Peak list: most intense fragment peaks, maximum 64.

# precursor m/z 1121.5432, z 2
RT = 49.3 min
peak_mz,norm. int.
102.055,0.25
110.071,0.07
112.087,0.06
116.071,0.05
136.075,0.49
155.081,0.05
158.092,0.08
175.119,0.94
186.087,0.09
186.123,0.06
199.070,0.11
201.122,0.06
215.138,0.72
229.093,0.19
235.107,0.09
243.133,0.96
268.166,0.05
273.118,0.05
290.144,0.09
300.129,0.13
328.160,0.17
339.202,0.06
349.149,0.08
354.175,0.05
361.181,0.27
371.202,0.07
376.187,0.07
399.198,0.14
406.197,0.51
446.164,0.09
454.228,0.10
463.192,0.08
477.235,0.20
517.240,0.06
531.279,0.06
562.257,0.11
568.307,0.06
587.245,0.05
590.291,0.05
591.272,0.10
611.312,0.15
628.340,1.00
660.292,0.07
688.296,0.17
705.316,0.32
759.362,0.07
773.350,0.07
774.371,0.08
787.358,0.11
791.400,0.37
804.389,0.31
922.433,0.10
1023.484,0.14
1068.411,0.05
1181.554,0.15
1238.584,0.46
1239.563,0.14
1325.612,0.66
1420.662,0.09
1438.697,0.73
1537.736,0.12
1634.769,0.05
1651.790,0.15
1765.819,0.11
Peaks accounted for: none made
Best hit: unidentified
Neutral mass: 2241.072 Da

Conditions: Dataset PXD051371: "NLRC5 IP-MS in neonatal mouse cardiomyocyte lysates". This one is from Mus musculus. Digested with trypsin. Instrument used: Q Exactive HF. Fragmentation used: HCD.